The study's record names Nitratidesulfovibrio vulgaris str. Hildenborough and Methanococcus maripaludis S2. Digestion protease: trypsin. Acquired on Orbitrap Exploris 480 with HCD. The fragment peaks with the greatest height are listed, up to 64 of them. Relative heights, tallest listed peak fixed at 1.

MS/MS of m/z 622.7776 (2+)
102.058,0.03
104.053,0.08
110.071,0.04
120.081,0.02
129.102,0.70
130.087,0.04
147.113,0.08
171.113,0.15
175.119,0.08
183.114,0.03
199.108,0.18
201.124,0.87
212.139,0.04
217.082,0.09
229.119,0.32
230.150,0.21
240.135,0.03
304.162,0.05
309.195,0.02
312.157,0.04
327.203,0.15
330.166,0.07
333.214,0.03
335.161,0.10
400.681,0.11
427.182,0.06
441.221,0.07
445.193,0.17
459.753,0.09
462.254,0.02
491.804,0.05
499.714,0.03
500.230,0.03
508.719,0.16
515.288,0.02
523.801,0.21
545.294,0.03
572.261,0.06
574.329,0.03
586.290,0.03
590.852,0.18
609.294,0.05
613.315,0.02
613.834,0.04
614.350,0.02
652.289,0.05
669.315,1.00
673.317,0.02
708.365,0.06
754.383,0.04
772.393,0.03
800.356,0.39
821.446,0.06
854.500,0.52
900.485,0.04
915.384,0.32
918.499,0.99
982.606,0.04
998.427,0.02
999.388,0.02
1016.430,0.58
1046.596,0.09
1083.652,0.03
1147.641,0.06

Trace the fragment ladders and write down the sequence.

Precursor m/z 622.7776 at 2+ works out to 1243.541 Da neutral mass.

y fragments, read from the C-terminus, starting with one water and one proton (19.018):
y1 175.119: +156.101 = R
y2 304.162: +129.043 = E
y3 441.221: +137.059 = H
y4 572.261: +131.040 = M
y5 669.315: +97.054 = P
y6 800.356: +131.041 = M
y7 915.384: +115.028 = D
y8 1016.430: +101.046 = T
How far from the last y ion to MH+? 228.12 = a gap that fits D + L/I, or E + V (order open)

b series, read from the N-terminus, starting from a proton (1.007):
b2 229.119: +228.112 = a gap that fits D + L/I, or E + V, or M + P (order open)
b3 330.166: +101.047 = T
b4 445.193: +115.027 = D

Putting the steps together: [228.112]TDMPMHER. This is not a full sequence.

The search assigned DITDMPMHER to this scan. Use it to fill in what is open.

DI weighs 228.111, for the gap of 228.112.
Its calculated mass is 1243.533 Da, and the precursor gives 1243.541.

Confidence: 99%
Annotated peaks: 175.119 y1, 304.162 y2, 441.221 y3, 572.261 y4, 669.315 y5, 335.161 y5(2+), 800.356 y6, 400.681 y6(2+), 915.384 y7, 1016.430 y8, 508.719 y8(2+), 229.119 b2, 330.166 b3, 445.193 b4, 652.289 y5-NH3, 998.427 y8-H2O, 499.714 y8-H2O(2+), 312.157 b3-H2O, 427.182 b4-H2O, 201.124 a2, 217.082 internal-TD, 104.053 imm(M), 110.071 imm(H)